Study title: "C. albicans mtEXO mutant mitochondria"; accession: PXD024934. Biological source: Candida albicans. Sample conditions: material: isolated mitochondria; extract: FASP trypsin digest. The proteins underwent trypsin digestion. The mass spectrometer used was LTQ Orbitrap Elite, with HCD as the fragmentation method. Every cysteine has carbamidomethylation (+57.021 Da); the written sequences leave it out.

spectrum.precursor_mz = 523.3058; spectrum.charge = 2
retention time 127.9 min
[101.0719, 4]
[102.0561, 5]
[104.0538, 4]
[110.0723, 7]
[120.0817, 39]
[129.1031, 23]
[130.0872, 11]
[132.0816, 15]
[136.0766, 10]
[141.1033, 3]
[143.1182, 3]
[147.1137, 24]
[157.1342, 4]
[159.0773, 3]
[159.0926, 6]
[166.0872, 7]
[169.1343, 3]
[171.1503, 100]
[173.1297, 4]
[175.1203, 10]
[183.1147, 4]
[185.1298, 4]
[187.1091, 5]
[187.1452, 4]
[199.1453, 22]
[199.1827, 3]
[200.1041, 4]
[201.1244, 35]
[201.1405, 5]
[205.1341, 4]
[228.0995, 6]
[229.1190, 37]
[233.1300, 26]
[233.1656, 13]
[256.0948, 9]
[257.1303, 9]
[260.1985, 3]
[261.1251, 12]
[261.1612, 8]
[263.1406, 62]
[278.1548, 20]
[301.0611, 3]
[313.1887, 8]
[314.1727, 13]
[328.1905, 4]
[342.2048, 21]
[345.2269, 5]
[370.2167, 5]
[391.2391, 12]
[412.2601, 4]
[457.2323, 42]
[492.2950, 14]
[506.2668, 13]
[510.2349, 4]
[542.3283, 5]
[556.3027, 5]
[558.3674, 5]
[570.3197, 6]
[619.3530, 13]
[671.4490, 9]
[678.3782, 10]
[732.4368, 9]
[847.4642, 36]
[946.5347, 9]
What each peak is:
147.11 → y1
278.15 → y2
391.24 → y3
506.27 → y4
619.35 → y5
732.44 → y6
847.46 → y7
946.53 → y8
199.15 → b2
314.17 → b3
129.10 → y1-18
130.09 → y1-17
261.13 → y2-17
171.15 → a2
328.19 → int. VDI
342.20 → int. DIL
457.23 → int. DILD
104.05 → imm. M
First choice: VVDILDIMK
Confidence: 99%
Modified residues: none
Formula: C47H84N10O14S
Theoretical neutral mass: 1044.5889 Da
Precursor error: +7.8 ppm
Backbone bonds with an ion: 8 of 8
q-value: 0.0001
From protein: Trs33p (TRS33, Q5AH42)
Protein's organism: Candida albicans
Measured neutral mass: 1044.597 Da